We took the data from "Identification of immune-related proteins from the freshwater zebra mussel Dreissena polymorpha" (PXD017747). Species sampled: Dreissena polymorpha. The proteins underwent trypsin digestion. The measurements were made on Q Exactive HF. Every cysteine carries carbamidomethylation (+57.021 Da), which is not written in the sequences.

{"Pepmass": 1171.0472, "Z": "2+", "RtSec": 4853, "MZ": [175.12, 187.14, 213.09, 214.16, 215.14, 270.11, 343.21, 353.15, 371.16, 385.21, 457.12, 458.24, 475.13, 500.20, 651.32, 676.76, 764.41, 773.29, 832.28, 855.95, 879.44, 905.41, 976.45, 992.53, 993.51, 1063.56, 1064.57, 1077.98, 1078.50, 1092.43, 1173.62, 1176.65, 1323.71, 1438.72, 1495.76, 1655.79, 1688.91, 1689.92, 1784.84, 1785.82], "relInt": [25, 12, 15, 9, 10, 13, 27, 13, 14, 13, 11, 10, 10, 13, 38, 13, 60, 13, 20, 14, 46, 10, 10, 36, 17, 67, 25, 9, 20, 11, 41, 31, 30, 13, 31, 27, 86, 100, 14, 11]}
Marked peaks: y1 = 175.12 | y6 = 651.32 | y7 = 764.41 | y8 = 879.44 | y9 = 992.53 | y10 = 1063.56 | y11 = 1176.65 | y12 = 1323.71 | y13 = 1438.72 | y14 = 1495.76 | y15 = 1655.79 | y16 = 1784.84 | y20(2+) = 1077.98 | internal PD = 213.09 | internal PDG = 270.11 | internal PDGT = 371.16 | internal PDGTE = 500.20
Best match: SVPDGTECGDFLALDLGGTNFR (99%)
Chemical formula: C100H153N27O36S
Calculated monoisotopic mass: 2340.0692 Da
Precursor mass error: +4.5 ppm
Intensity explained: 49%
Source protein: Phosphotransferase (DPMN_066707, A0A9D3YXX0)
Location: 104-125
Measured neutral mass: 2340.080 Da
Residues the ladder does not order: S1-V2, P3-T6, G17-F21